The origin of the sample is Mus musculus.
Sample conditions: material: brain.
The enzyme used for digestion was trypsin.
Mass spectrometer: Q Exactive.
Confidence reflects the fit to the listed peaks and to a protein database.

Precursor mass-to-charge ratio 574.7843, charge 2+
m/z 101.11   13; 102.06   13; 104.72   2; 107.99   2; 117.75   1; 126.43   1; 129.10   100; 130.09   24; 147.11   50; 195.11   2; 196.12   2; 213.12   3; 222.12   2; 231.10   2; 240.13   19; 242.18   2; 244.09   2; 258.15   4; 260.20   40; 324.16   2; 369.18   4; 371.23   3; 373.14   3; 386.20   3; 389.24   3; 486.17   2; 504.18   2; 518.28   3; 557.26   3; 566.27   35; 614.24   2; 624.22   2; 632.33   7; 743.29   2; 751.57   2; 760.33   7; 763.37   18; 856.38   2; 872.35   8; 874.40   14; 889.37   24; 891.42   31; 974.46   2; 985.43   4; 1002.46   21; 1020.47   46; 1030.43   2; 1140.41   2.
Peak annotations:
- 147.11: y1 +K
- 260.20: y2 +L
- 389.24: y3 +E
- 518.28: y4 +E
- 632.33: y5 +N
- 763.37: y6 +M
- 891.42: y7 +Q
- 1020.47: y8 +E
- 258.15: b2 +KE
- 386.20: b3 +Q
- 760.33: b6 +MNE
- 889.37: b7 +E
- 1002.46: b8 +L
- 129.10: y1-H2O
- 130.09: y1-NH3
- 242.18: y2-H2O
- 371.23: y3-H2O
- 874.40: y7-NH3
- 240.13: b2-H2O
- 369.18: b3-NH3
- 872.35: b7-NH3
- 985.43: b8-NH3
- 101.11: a1
- 974.46: a8
- 566.27: prec-NH3(2+)
- 244.09: NE internal
- 373.14: NEE internal
- 504.18: MNEE internal
- 102.06: Imm-E
Peptide call: KEQMNEELK
Reliability: very high
Modifications: none
Formula: C47H81N13O18S
Error: -0.2 ppm
Share of listed intensity explained: 93%
Backbone bonds with an ion: 8 of 8
Taxon: Mus musculus
Residues whose order the peaks leave open: none